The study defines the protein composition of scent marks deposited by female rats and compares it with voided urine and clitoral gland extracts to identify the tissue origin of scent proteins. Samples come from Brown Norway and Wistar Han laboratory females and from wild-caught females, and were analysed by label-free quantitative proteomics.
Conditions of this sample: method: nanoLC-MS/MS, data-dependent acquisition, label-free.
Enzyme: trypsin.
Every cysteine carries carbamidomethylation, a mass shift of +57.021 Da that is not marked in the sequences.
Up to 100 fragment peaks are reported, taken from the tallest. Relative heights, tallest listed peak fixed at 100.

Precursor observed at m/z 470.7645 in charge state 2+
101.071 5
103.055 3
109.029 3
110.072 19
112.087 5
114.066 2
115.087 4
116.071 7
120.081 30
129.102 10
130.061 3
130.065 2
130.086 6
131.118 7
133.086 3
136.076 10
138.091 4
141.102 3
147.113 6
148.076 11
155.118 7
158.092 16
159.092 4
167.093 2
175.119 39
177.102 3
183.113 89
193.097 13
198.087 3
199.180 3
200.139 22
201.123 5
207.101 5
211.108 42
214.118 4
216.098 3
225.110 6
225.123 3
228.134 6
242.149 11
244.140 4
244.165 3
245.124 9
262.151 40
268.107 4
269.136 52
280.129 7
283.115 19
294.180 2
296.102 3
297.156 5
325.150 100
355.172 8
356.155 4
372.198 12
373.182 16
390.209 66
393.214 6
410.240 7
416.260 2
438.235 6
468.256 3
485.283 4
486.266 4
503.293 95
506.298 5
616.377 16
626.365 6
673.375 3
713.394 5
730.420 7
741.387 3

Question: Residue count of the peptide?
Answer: A total of 8 residues.

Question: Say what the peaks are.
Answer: imm Q = 101.071, imm R-NH3 = 112.087, y1-NH3 = 158.092, y1 = 175.119, a2 = 183.113, b2-H2O = 193.097, int QS-H2O = 198.087, int NL-CO = 200.139, b2 = 211.108, int VN = 214.118, int QS = 216.098, int NL = 228.134, int LQ = 242.149, y2-H2O = 244.140, y2-NH3 = 245.124, y2 = 262.151, a3 = 297.156, b3 = 325.150, y3-H2O = 372.198, y3-NH3 = 373.182, y3 = 390.209, a4 = 410.240, b4 = 438.235, y4-H2O = 485.283, y4-NH3 = 486.266, y4 = 503.293, y5 = 616.377, y6-NH3 = 713.394, y6 = 730.420

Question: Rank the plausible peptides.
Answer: (-17.03)-QVNLLQSR, very strong, 99%

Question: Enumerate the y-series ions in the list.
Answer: y1, y2, y3, y4, y5 and y6.

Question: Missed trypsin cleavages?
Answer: No site was missed.

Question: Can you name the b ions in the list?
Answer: b2, b3 and b4.

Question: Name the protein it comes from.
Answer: Ig-like domain-containing protein (A0ABK0LGP7), residues 1 to 8.